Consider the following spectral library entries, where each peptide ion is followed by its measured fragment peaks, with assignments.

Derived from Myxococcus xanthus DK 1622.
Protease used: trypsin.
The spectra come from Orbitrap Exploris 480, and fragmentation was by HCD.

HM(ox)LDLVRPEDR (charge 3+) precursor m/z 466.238
-----
250.126; 2
253.094; 2
254.150; 4
257.162; 2
258.144; 5
263.103; 4
263.140; 7
273.122; 3 y2-17
275.170; 3
282.145; 3
285.101; 4 b2
290.146; 8 y2
291.133; 4
294.156; 2
301.188; 3
303.180; 3
310.113; 3
370.710; 2
373.226; 2
379.713; 2
386.210; 2 y6^2
388.256; 3
406.700; 3
409.177; 4
409.239; 1
411.184; 2
413.218; 2
417.209; 6
430.894; 2
438.213; 2
438.901; 2
441.235; 2 b7^2
442.752; 20 y7^2
444.906; 100 precursor-64^3
449.214; 6 b4-64
456.758; 3
457.235; 2
457.736; 4
460.233; 3 precursor-18^3
460.576; 2
485.274; 2
500.267; 3 y8^2
502.300; 8
504.282; 2
509.265; 2
513.211; 4 b4
516.240; 8 y4
517.251; 2
522.277; 3
525.232; 2
527.266; 2
545.280; 3 b9-18^2
546.276; 3
553.272; 7
556.806; 25 y9^2
562.303; 2
568.294; 2
577.263; 2
579.802; 3
584.816; 4
585.316; 6
588.342; 2
588.809; 2
589.312; 2
590.326; 2
596.306; 2
598.326; 42 y10-64^2
612.310; 2
613.330; 5
614.319; 4
621.318; 2 y10-18^2
623.317; 2
626.298; 2 b5
630.324; 13 y10^2
631.338; 11
634.330; 2
638.312; 3
640.351; 3
643.340; 2
650.290; 2
654.369; 2
655.313; 3 y5-17
668.301; 16
689.371; 2
702.371; 2
703.369; 2
706.295; 8
710.380; 2
717.356; 3
718.363; 7
721.359; 1
744.425; 2
745.442; 4
748.382; 3
754.389; 2 y6-17
802.450; 2
817.426; 2
818.403; 3
819.392; 4
906.512; 2
-----
Confidence: secure

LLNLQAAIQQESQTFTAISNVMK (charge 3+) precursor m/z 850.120
-----
256.167; 4 int(AAI)
257.125; 14 int(QQ)
258.108; 14 int(QE)
271.140; 5 int(QAA)
278.154; 29 y2
299.135; 8 int(SQT-18)
301.151; 6 int(SNV)
313.186; 8 int(LQA)
317.147; 5 int(SQT)
327.129; 7 int(QES-18)
341.219; 66 b3
345.143; 5 int(QES)
356.191; 13 int(NLQ)
362.721; 4
368.154; 4
369.140; 9
370.209; 7 int(IQQ)
377.222; 10 y3
384.224; 10 int(LQAA)
386.163; 9
426.310; 12 a4
427.230; 6 int(NLQA)
438.164; 5
452.251; 4
454.304; 21 b4
455.186; 9
456.180; 7
469.278; 11 int(LNLQ)
473.200; 4 int(QQES)
483.296; 6
491.264; 24 y4
498.265; 10
499.257; 7
512.286; 7
523.291; 6
540.314; 6
547.302; 6
556.236; 5
565.333; 12 b5-17
570.292; 8
578.297; 66 y5
580.292; 4
582.361; 20 b5
583.254; 4
594.326; 10
596.382; 4
601.266; 5
611.346; 21
611.834; 7
636.375; 15 b6-17
641.331; 9
653.399; 27 b6
654.845; 4
679.412; 4
684.301; 5
685.288; 7
691.379; 49 y6
702.306; 4
707.408; 34 b7-17
724.434; 42 b7
760.914; 10
762.419; 57 y7
769.914; 6
783.378; 9 y14-18^2
820.498; 23 b8-17
821.516; 9
837.522; 30 b8
838.545; 11
838.912; 9
847.418; 15 y15-18^2
852.482; 5
856.423; 7 y15^2
863.464; 100 y8
886.436; 5
939.458; 7
948.542; 7 b9-17
957.472; 5
965.582; 14 b9
966.540; 9
967.504; 5
974.998; 6 y18-18^2
1010.533; 78 y9
1039.031; 5 y19-18^2
1068.521; 5
1093.609; 13
1111.582; 71 y10
1205.635; 5
1221.629; 5 y11-18
1222.642; 18
1223.622; 11
1239.652; 21 y11
1308.649; 10 y12-18
1310.682; 7
1326.675; 33 y12
1437.706; 8 y13-18
1455.726; 16 y13
1566.777; 7
1583.757; 5 y14
1584.772; 6 y14 iso1
1712.825; 5
-----
Confidence: secure

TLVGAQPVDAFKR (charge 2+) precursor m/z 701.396
-----
257.124; 9 int(GAQ)
301.189; 4
314.207; 7 b3
316.186; 7
324.203; 5
325.184; 6
343.198; 6
346.142; 11
356.189; 5
371.230; 9 b4
402.281; 6
422.200; 4
424.253; 10 b5-18
439.235; 4
439.381; 4
440.220; 5
442.269; 6 b5
457.239; 7
459.224; 9
459.293; 5
472.254; 9 y8-17^2
480.734; 4
481.231; 5
487.268; 6
501.233; 4
521.319; 10 y4
530.257; 7
542.312; 4
544.793; 16 y10^2
547.282; 5
552.311; 6 b6-18
560.301; 8
570.318; 11 b6
578.257; 6
585.820; 5 y11-17^2
587.331; 9
588.292; 12
594.330; 38 y11^2
597.306; 13
602.298; 12
603.291; 7
609.333; 5
615.315; 7
625.370; 6
636.346; 7 y5
646.328; 6
650.604; 5
656.334; 6
661.353; 6
664.326; 6
666.315; 5
667.322; 6
673.370; 14
681.357; 5
683.347; 16
684.337; 15
692.350; 15
693.378; 5
694.353; 6
696.356; 6
696.610; 6
707.302; 7
716.397; 8
717.377; 7
730.051; 8
735.406; 5 y6
747.325; 5
762.737; 6
763.070; 7
804.417; 6
805.427; 16
805.761; 12
815.457; 6
823.406; 9
832.468; 100 y7
843.438; 4
845.464; 13
860.490; 7
867.132; 5
867.453; 9
867.810; 5
886.481; 7
932.437; 10
934.472; 6
943.490; 9 y8-17
944.527; 14
945.510; 6
948.401; 6
960.534; 23 y8
960.903; 6
1031.566; 9 y9
1034.441; 5
1057.510; 5
1074.513; 5
1077.454; 5
1088.587; 48 y10
1134.525; 5
1148.528; 6
1170.571; 5
1187.650; 20 y11
-----
Confidence: secure

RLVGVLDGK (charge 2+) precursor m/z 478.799
-----
255.145; 3
260.197; 2
261.159; 2
268.129; 4
272.171; 6
274.187; 5
276.171; 2
283.142; 3
288.203; 4
298.103; 2
299.171; 3
316.114; 5
317.221; 2
319.161; 9 y3
321.701; 32
324.155; 2
329.206; 6
340.191; 3
369.260; 2 b3
374.216; 4
375.235; 3
377.230; 13 b7^2
377.730; 38
378.232; 100
385.248; 3
402.235; 4
407.228; 3
414.241; 2
420.728; 6
431.306; 3
432.255; 36
432.320; 3
437.239; 4
440.250; 2
440.574; 3
460.214; 2
468.231; 4
469.801; 10
473.286; 5
475.768; 7
497.356; 6 a5
499.301; 8
500.296; 3
501.298; 5
517.315; 2
525.350; 11 b5
531.315; 2 y5
533.282; 9
536.310; 2
537.312; 2
538.306; 4
545.341; 15
550.832; 3
560.345; 4
581.259; 3
582.819; 2
588.342; 5
595.815; 3
598.368; 3
604.350; 3
607.351; 4
608.346; 4
610.443; 6 a6
611.842; 23
614.242; 2
624.377; 4
625.360; 2
626.347; 6
632.282; 6
633.299; 2
638.433; 13 b6
642.394; 75
646.327; 2
656.400; 7
657.403; 21
658.405; 33
659.368; 13
661.851; 3
668.381; 4
674.361; 2
675.372; 6
681.477; 2
684.361; 2
685.401; 4
696.285; 17
715.447; 2
716.428; 10
729.305; 3
730.401; 39
736.437; 5 b7-17
753.460; 54 b7
771.437; 12
779.364; 4
800.434; 5
810.485; 12 b8
828.502; 4
841.432; 6
843.355; 10
858.474; 5
950.532; 2
-----
Confidence: secure